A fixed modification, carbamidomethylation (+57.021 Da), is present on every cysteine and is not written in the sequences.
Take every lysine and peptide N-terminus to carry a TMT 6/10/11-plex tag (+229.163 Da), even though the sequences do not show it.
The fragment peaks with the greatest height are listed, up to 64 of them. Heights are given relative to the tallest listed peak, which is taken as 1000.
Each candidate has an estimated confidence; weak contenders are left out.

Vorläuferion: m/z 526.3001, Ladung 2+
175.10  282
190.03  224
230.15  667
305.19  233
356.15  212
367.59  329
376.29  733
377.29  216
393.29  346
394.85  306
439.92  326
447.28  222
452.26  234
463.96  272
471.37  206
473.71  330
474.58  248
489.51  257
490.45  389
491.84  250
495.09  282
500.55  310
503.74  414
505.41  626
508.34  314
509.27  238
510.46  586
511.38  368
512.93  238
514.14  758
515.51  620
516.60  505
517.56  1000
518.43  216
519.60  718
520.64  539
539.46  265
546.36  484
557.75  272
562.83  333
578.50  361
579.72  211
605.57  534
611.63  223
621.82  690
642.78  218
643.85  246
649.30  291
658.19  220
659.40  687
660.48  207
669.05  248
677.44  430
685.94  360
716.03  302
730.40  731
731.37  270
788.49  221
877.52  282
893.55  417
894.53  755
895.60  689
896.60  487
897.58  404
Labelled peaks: y1 +R at 175.10 | y3 +AF at 393.29 | y5 +VL at 605.57 | b2 +GC at 447.28 | b3 +V at 546.36 | b4 +L at 659.40 | b5 +A at 730.40 | b6 +F at 877.52 | y2-NH3 at 305.19 | prec-H2O(2+) at 517.56 | b4+i at 660.48 | b5+i at 731.37
Best match: GCVLAFR (prob. 90%)
Mods: only the fixed ones
Theoretical neutral mass: 1050.5847 Da
Precursor error: +0.9 ppm
Matched intensity: 21%
Bond coverage: 5 of 6
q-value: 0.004
Protein match: Gasdermin-A (GSDMA, Q96QA5)
Location: 200-206
Protein's organism: Homo sapiens
Neutral mass: 1050.586 Da
Order not shown by the fragments: G1-C2

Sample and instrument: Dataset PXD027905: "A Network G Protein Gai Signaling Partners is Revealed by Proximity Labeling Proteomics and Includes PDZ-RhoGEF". Sample: Homo sapiens. The digest was prepared with trypsin. The spectra come from Orbitrap Fusion, and fragmentation was by CID. Fragment m/z values are accurate only to about 0.5.